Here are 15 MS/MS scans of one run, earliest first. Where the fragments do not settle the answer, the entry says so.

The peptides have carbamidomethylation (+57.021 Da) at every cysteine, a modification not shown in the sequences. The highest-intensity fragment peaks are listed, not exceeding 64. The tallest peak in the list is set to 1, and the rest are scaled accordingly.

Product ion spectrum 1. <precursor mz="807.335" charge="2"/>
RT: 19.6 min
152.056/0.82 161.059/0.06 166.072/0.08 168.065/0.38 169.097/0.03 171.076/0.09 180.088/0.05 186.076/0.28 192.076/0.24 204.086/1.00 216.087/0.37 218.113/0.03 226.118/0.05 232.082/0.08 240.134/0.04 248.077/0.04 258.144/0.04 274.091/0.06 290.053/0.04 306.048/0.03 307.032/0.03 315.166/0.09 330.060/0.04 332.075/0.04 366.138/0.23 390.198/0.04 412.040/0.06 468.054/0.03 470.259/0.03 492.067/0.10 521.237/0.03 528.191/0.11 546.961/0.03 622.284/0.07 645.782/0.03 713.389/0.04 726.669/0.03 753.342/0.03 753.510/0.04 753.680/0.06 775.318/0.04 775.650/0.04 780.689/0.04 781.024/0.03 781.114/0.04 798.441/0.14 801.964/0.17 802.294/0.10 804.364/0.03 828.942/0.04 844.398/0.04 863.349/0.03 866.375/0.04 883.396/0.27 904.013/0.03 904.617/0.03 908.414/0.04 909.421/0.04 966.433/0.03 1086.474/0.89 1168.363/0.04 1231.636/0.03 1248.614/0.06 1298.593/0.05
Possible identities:
- NFTMNEK with an N-glycan of about 730 Da, composition not settled | 0.90
Fragment annotation: oxonium HexNAc-2H2O (168.065) | oxonium HexNAc-H2O (186.076) | oxonium HexNAc (204.086) | y2-H2O (258.144) | oxonium HexHexNAc (366.138) | y3 (390.198) | y4 (521.237) | oxonium Hex2HexNAc (528.191) | y5 (622.284) | Y0 (883.396) | Y1 (1086.474)

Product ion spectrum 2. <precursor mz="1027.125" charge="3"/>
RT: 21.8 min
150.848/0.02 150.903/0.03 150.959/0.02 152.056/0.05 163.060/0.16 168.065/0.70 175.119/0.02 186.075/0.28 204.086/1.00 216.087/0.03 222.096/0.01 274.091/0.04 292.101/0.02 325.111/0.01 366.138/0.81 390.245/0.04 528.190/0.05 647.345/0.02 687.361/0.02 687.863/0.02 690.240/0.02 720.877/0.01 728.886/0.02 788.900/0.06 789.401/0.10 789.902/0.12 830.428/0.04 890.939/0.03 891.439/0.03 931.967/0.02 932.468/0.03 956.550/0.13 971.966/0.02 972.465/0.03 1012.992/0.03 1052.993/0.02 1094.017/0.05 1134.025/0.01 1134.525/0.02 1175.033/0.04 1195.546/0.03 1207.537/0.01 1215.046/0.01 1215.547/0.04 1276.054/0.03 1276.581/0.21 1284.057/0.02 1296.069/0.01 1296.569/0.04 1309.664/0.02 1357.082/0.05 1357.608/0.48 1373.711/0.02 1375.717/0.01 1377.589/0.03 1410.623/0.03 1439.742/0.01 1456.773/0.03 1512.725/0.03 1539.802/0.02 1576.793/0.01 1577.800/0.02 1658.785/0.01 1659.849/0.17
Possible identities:
- LNGTDPIVAADSKR carrying about 1623 Da of N-glycan of unsettled composition | 0.90
Fragment annotation: oxonium HexNAc-2H2O (168.065) | y1 (175.119) | oxonium HexNAc-H2O (186.075) | oxonium HexNAc (204.086) | oxonium HexHexNAc (366.138) | y3 (390.245) | oxonium Hex2HexNAc (528.190) | y6 (647.345) | Y0++ (728.886) | Y1++ (830.428) | Y2++ (931.967) | Y2++ isotope (932.468) | y9 (956.550) | Y3++ (1012.992) | Y4++ (1094.017) | Y5++ (1175.033) | Y0 (1456.773) | Y1 (1659.849)

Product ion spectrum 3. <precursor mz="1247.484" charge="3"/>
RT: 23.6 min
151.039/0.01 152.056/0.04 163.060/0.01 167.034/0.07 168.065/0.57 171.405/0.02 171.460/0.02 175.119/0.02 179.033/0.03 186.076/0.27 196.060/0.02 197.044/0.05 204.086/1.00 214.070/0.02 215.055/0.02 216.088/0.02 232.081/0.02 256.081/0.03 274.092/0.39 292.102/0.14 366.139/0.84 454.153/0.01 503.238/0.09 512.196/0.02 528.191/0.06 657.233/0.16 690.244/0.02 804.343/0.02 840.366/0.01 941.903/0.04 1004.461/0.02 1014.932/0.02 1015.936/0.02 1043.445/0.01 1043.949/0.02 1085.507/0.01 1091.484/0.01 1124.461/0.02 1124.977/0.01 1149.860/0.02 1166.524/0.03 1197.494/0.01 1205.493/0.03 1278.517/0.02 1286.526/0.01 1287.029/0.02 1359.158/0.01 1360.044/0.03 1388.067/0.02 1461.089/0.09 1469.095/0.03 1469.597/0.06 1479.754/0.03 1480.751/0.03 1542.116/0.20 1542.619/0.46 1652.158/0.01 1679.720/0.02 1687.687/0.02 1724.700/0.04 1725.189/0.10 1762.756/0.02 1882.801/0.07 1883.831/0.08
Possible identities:
- CKGNESSLWDCPAR plus an N-glycan near 2060 Da; its composition is open, taking the precursor as the M+1 isotope peak | 0.90
Fragment annotation: oxonium HexNAc-2H2O (168.065) | y1 (175.119) | oxonium HexNAc-H2O (186.076) | oxonium HexNAc (204.086) | oxonium NeuAc-H2O (274.092) | oxonium NeuAc (292.102) | oxonium HexHexNAc (366.139) | y4 (503.238) | oxonium HexHexNAcFuc (512.196) | oxonium Hex2HexNAc (528.191) | oxonium HexHexNAcNeuAc (657.233) | y6 (804.343) | Y0++ (840.366) | Y1++ (941.903) | y8 (1004.461) | Y1+Fuc++ (1014.932) | Y2++ (1043.445) | Y2++ isotope (1043.949) | y9 (1091.484) | Y3++ (1124.461) | Y4++ (1205.493) | Y5++ (1286.526) | Y5++ isotope (1287.029) | Y0 (1679.720) | Y1 (1882.801)

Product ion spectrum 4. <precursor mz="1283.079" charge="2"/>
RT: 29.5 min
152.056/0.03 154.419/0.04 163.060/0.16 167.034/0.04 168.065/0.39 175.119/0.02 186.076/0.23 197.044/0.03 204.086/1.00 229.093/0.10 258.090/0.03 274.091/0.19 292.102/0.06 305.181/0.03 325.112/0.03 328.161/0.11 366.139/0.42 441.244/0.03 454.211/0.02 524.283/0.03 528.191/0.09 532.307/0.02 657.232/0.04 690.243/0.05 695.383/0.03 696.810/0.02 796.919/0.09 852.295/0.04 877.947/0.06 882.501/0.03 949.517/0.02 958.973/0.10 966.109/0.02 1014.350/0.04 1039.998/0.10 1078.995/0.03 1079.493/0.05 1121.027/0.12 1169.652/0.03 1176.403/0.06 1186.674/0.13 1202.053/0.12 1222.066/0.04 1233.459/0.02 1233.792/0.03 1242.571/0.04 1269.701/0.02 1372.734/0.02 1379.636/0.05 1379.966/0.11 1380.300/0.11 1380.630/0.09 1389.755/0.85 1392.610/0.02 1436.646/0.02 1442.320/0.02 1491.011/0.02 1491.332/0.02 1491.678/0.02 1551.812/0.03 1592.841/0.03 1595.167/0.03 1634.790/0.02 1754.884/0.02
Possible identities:
- NNVITLNITGK with an N-glycan of about 1378 Da, composition not settled | 0.90
Fragment annotation: oxonium HexNAc-2H2O (168.065) | oxonium HexNAc-H2O (186.076) | oxonium HexNAc (204.086) | b2 (229.093) | y3 (305.181) | b3 (328.161) | oxonium HexHexNAc (366.139) | b4 (441.244) | b5-H2O (524.283) | oxonium Hex2HexNAc (528.191) | y5 (532.307) | Y1++ (695.383) | Y2++ (796.919) | Y3++ (877.947) | b8 (882.501) | Y4++ (958.973) | Y5++ (1039.998) | Y0 (1186.674) | Y1 (1389.755) | Y2 (1592.841) | Y3 (1754.884)

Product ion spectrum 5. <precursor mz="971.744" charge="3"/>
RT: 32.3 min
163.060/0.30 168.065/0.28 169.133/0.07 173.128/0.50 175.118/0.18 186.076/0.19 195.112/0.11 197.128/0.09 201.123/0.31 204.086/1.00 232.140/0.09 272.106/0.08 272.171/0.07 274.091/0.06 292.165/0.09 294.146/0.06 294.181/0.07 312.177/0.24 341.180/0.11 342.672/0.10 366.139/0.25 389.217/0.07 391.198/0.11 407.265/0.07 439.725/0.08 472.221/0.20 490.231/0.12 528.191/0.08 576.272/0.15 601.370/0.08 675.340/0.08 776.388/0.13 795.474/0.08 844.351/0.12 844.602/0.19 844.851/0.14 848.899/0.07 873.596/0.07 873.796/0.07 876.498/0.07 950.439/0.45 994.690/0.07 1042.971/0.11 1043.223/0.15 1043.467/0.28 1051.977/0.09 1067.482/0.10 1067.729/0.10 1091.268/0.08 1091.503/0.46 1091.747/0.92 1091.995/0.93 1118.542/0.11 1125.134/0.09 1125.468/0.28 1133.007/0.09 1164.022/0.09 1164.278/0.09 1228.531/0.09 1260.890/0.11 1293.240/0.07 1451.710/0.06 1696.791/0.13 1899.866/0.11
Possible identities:
- N(HexNAc2Hex5)MSFVNDLTVTQDGR | 0.90
Calculated monoisotopic mass: 2912.2115 Da
Fragment annotation: oxonium HexNAc-2H2O (168.065) | y1 (175.118) | oxonium HexNAc-H2O (186.076) | oxonium HexNAc (204.086) | y2 (232.140) | oxonium HexHexNAc (366.139) | oxonium Hex2HexNAc (528.191) | y5 (576.272) | y6 (675.340) | y7 (776.388) | Y0++ (848.899) | Y1++ (950.439) | Y2++ (1051.977) | y10 (1118.542) | Y3++ (1133.007) | y13 (1451.710) | Y0 (1696.791) | Y1 (1899.866)

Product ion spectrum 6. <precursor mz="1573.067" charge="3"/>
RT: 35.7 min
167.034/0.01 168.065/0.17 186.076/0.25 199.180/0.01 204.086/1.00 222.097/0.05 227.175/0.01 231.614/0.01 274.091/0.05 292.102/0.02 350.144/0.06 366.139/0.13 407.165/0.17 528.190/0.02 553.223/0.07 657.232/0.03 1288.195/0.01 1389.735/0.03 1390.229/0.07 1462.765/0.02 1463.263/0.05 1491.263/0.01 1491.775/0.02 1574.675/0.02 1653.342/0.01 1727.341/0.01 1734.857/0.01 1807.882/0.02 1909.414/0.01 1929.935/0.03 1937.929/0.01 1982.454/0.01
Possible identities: unidentified

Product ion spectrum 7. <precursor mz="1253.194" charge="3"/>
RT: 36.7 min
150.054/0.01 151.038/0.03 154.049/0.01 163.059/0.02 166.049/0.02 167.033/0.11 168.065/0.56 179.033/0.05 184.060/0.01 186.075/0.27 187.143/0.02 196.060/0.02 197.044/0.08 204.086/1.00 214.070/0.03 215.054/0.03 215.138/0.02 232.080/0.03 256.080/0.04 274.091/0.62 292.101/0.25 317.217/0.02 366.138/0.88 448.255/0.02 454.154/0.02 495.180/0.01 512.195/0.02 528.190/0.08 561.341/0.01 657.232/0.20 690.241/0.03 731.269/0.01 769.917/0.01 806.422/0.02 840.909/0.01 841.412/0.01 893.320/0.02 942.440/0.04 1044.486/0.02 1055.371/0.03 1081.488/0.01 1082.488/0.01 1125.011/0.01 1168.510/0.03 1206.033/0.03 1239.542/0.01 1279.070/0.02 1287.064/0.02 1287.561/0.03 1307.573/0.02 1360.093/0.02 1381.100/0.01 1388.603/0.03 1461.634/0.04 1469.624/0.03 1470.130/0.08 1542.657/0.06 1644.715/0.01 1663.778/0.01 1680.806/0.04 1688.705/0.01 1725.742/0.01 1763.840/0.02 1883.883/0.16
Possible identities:
- TLLNASCDNMLMGIK carrying about 2077 Da of N-glycan of unsettled composition | 0.90
Fragment annotation: oxonium HexNAc-2H2O (168.065) | oxonium HexNAc-H2O (186.075) | a2 (187.143) | oxonium HexNAc (204.086) | b2 (215.138) | y3 (317.217) | oxonium HexHexNAc (366.138) | y4 (448.255) | oxonium HexHexNAcFuc (512.195) | oxonium Hex2HexNAc (528.190) | y5 (561.341) | y7 (806.422) | Y0++ (840.909) | Y0++ isotope (841.412) | Y1++ (942.440) | y9 (1081.488) | y9 isotope (1082.488) | Y3++ (1125.011) | y10 (1168.510) | Y4++ (1206.033) | y11 (1239.542) | Y5++ (1287.064) | Y5++ isotope (1287.561) | Y0 (1680.806) | Y1 (1883.883)

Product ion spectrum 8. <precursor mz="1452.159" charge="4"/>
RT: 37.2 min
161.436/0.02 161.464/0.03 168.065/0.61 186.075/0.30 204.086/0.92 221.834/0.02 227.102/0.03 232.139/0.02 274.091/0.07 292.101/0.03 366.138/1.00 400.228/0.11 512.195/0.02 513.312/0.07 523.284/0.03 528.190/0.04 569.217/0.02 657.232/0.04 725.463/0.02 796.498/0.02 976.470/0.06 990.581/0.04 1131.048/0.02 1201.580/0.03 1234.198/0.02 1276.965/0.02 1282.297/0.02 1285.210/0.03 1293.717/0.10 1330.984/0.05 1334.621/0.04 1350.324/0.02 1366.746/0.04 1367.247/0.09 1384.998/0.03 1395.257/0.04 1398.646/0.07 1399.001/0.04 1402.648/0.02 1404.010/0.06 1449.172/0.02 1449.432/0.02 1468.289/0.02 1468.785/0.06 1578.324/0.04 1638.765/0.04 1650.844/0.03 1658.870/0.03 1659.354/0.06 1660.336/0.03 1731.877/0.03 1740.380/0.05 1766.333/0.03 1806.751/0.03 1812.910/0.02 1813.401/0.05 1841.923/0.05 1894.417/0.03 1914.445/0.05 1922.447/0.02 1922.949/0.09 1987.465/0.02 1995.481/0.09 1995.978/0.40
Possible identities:
- QEDRQLINALQINNTAVGHALVLPAGR plus an N-glycan near 2894 Da; its composition is open | 0.90
Fragment annotation: oxonium HexNAc-2H2O (168.065) | oxonium HexNAc-H2O (186.075) | oxonium HexNAc (204.086) | y2 (232.139) | oxonium NeuAc-H2O (274.091) | oxonium NeuAc (292.101) | oxonium HexHexNAc (366.138) | y4 (400.228) | y5 (513.312) | oxonium Hex2HexNAc (528.190) | oxonium HexHexNAcNeuAc (657.232) | y7 (725.463) | y8 (796.498) | y10 (990.581) | b14 (1650.844) | Y2++ (1659.354) | Y3++ (1740.380)

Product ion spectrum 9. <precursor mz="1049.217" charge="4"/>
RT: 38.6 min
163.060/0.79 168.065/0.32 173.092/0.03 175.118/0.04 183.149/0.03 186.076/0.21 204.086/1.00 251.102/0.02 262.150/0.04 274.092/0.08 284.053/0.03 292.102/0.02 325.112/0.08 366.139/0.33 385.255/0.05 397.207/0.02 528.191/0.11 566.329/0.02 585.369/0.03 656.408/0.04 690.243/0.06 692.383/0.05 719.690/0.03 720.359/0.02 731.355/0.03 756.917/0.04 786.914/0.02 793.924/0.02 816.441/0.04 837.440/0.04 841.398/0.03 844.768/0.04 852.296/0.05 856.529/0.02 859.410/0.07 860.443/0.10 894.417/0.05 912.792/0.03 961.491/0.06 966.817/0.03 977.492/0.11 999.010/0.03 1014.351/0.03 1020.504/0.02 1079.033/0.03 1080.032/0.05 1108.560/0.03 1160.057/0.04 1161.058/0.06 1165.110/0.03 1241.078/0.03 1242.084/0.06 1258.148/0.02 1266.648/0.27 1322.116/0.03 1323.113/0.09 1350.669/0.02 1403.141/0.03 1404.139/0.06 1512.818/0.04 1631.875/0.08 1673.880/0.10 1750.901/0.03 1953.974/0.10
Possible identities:
- TAADTTGLQPILNQFTPANISR with an N-glycan of about 1865 Da, composition not settled | 0.90
Fragment annotation: oxonium HexNAc-2H2O (168.065) | b2 (173.092) | y1 (175.118) | oxonium HexNAc-H2O (186.076) | oxonium HexNAc (204.086) | y2 (262.150) | oxonium HexHexNAc (366.139) | oxonium Hex2HexNAc (528.191) | int PILNQ (566.329) | b8 (731.355) | b9-H2O (841.398) | Y1+++ (844.768) | b9 (859.410) | Y4+++ (1020.504) | Y0++ (1165.110) | Y1++ (1266.648)

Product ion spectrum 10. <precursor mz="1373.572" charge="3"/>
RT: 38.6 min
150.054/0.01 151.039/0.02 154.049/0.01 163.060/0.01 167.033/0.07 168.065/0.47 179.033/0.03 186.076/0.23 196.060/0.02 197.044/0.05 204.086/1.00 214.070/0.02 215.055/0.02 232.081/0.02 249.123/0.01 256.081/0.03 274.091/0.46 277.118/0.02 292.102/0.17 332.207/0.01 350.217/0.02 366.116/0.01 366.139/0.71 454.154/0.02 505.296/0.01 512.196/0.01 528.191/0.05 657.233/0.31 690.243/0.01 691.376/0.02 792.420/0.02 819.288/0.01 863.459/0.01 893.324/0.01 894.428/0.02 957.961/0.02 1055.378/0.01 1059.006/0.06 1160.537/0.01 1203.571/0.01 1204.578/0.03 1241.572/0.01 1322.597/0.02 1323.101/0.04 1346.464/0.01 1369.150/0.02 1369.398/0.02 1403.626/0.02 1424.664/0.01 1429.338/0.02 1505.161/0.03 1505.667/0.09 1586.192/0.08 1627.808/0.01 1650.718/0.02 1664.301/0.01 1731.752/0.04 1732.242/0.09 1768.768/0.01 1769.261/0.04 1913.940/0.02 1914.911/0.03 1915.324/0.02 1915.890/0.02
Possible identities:
- FEVDSPVYNATWSASLK plus an N-glycan near 2205 Da; its composition is open | 0.90
Fragment annotation: oxonium HexNAc-2H2O (168.065) | oxonium HexNAc-H2O (186.076) | oxonium HexNAc (204.086) | a2 (249.123) | oxonium NeuAc-H2O (274.091) | b2 (277.118) | oxonium NeuAc (292.102) | oxonium HexHexNAc (366.139) | y5 (505.296) | oxonium Hex2HexNAc (528.191) | oxonium HexHexNAcNeuAc (657.233) | y6 (691.376) | y7 (792.420) | y8 (863.459) | Y1++ (1059.006) | Y2++ (1160.537) | Y3++ (1241.572) | Y4++ (1322.597) | Y4++ isotope (1323.101) | Y5++ (1403.626)

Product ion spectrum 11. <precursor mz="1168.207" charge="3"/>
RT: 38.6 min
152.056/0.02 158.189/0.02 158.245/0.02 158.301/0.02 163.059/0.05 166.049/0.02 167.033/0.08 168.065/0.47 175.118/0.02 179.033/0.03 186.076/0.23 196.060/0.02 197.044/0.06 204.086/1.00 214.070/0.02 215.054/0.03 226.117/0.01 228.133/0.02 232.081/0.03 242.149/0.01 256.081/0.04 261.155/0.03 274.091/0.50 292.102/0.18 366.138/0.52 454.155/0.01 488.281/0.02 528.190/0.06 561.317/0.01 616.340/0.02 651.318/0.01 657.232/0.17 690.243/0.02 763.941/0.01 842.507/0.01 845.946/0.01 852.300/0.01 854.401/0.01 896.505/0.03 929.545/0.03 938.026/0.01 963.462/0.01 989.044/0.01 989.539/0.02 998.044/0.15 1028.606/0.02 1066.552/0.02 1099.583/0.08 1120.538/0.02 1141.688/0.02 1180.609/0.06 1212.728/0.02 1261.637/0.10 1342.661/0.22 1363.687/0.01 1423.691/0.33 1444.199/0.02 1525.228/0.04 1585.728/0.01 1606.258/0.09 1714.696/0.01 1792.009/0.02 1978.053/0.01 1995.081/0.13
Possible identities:
- IN(HexNAc3Hex5NeuAc1)NTHALVSLLQNLNK | 0.90
Calculated monoisotopic mass: 3501.5979 Da
Fragment annotation: oxonium HexNAc-2H2O (168.065) | oxonium HexNAc-H2O (186.076) | oxonium HexNAc (204.086) | b2 (228.133) | int LQ (242.149) | y2 (261.155) | oxonium NeuAc-H2O (274.091) | oxonium NeuAc (292.102) | oxonium HexHexNAc (366.138) | y4 (488.281) | oxonium Hex2HexNAc (528.190) | y5 (616.340) | b6 (651.318) | oxonium HexHexNAcNeuAc (657.232) | y7 (842.507) | Y0++ (896.505) | y8 (929.545) | Y1++ (998.044) | y9 (1028.606) | Y2++ (1099.583) | y10 (1141.688) | Y3++ (1180.609) | y11 (1212.728) | Y4++ (1261.637) | Y5++ (1342.661) | Y0 (1792.009) | Y1 (1995.081)

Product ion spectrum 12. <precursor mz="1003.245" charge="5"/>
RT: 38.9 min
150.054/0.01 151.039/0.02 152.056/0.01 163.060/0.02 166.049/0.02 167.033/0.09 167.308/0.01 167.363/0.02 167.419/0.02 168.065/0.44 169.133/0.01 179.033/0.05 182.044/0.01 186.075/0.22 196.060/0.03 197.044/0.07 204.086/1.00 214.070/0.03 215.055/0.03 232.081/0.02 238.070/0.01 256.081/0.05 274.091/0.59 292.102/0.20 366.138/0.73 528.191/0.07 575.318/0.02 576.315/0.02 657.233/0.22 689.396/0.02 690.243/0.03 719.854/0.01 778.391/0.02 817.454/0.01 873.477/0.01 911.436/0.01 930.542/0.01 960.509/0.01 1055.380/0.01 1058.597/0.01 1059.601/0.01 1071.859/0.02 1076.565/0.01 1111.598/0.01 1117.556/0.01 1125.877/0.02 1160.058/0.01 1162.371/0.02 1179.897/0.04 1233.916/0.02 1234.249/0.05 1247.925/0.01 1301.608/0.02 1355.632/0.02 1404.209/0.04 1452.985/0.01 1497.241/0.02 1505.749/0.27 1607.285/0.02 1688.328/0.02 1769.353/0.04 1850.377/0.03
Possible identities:
- LEPVHLQLQCMSQEQLAQVAAN(HexNAc4Hex5NeuAc2)ATK | 0.90
Calculated monoisotopic mass: 5011.1830 Da
Fragment annotation: oxonium HexNAc-2H2O (168.065) | oxonium HexNAc-H2O (186.075) | oxonium HexNAc (204.086) | oxonium NeuAc-H2O (274.091) | oxonium NeuAc (292.102) | oxonium HexHexNAc (366.138) | oxonium Hex2HexNAc (528.191) | y6 (575.318) | b5 (576.315) | oxonium HexHexNAcNeuAc (657.233) | b6 (689.396) | b7 (817.454) | y9 (873.477) | b15++ (911.436) | b8 (930.542) | b9 (1058.597) | b9 isotope (1059.601) | Y2+++ (1071.859) | Y3+++ (1125.877) | Y4+++ (1179.897) | Y5+++ (1233.916) | Y5+++ isotope (1234.249) | Y0++ (1404.209) | Y1++ (1505.749) | Y2++ (1607.285) | Y3++ (1688.328) | Y4++ (1769.353) | Y5++ (1850.377)

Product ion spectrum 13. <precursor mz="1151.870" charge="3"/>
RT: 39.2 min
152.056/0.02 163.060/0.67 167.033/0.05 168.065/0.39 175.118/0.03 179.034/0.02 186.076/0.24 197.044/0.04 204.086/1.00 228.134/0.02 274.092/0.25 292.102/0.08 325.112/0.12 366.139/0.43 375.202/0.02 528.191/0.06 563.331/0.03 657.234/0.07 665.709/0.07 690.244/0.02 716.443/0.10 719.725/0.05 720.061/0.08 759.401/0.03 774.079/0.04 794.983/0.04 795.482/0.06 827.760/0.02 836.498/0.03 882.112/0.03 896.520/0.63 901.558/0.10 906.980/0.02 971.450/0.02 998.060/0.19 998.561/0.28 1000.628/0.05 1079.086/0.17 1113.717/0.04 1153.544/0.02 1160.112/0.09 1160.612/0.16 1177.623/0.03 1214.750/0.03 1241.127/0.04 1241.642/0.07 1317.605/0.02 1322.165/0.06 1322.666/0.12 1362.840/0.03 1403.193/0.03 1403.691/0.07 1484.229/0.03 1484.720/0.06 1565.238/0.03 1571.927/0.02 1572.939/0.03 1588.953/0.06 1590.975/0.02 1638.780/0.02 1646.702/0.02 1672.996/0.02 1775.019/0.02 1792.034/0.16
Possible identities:
- LNFTLVGKPLLAFR with an N-glycan of about 1865 Da, composition not settled | 0.90
Fragment annotation: oxonium HexNAc-2H2O (168.065) | y1 (175.118) | oxonium HexNAc-H2O (186.076) | oxonium HexNAc (204.086) | b2 (228.134) | oxonium HexHexNAc (366.139) | b3 (375.202) | oxonium Hex2HexNAc (528.191) | Y2+++ (665.709) | y6 (716.443) | Y3+++ (719.725) | Y3+++ isotope (720.061) | Y0++ (794.983) | Y0++ isotope (795.482) | Y5+++ (827.760) | Y1++ (896.520) | y8 (901.558) | Y2++ (998.060) | Y2++ isotope (998.561) | y9 (1000.628) | Y3++ (1079.086) | y10 (1113.717) | Y4++ (1160.112) | Y4++ isotope (1160.612) | y11 (1214.750) | Y5++ (1241.127) | Y0 (1588.953) | Y1 (1792.034)

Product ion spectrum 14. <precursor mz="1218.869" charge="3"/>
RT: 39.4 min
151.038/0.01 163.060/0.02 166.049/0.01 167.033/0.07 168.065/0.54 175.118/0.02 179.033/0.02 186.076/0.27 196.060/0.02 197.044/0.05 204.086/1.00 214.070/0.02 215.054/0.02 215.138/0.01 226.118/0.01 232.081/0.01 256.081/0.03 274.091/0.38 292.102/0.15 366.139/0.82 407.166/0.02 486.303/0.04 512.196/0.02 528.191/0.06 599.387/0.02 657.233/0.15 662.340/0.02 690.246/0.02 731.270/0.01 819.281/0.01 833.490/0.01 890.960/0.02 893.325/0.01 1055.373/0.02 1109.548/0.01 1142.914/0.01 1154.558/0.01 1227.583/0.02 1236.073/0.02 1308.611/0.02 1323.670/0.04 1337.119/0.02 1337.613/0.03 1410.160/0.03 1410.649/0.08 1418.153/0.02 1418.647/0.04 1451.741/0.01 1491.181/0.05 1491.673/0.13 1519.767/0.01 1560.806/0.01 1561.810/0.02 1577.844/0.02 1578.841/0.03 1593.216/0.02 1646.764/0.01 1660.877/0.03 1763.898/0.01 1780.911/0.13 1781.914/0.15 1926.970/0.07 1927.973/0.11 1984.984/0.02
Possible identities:
- MIENGSLSFLPTLR, glycosylated (about 2077 Da of glycan, composition uncertain) | 0.90
Fragment annotation: oxonium HexNAc-2H2O (168.065) | y1 (175.118) | oxonium HexNAc-H2O (186.076) | oxonium HexNAc (204.086) | int TL (215.138) | oxonium HexHexNAc (366.139) | y4 (486.303) | oxonium HexHexNAcFuc (512.196) | oxonium Hex2HexNAc (528.191) | y5 (599.387) | y7 (833.490) | Y1++ (890.960) | Y4++ (1154.558) | Y0 (1577.844) | Y0 isotope (1578.841) | Y1 (1780.911) | Y1 isotope (1781.914) | Y1+Fuc (1926.970) | Y1+Fuc isotope (1927.973)

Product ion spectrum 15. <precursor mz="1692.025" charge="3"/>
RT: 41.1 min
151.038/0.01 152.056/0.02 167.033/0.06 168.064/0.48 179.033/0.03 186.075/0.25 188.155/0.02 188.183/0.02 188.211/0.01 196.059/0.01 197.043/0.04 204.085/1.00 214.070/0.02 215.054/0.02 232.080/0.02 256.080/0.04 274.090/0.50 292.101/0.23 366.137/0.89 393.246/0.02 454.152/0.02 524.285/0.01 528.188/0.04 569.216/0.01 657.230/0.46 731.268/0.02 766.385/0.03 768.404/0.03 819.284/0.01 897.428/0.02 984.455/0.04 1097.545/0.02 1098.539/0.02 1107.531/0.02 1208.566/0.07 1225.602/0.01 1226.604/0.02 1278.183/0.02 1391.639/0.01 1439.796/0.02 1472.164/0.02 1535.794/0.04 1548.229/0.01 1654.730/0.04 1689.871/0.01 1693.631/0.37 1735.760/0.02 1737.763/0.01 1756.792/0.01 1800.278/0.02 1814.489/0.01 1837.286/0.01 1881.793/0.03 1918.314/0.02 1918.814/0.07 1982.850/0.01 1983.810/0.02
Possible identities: not identified

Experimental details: Tissue samples come in paired C and N pieces from nine donors (G2–G10), possibly cancer and adjacent normal tissue. Plasma and RB samples were processed in triplicate with additional pretreatment variants (SMSC, RPR). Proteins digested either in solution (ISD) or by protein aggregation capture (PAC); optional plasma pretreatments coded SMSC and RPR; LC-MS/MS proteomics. The digest was prepared with trypsin. The fragmentation method was HCD.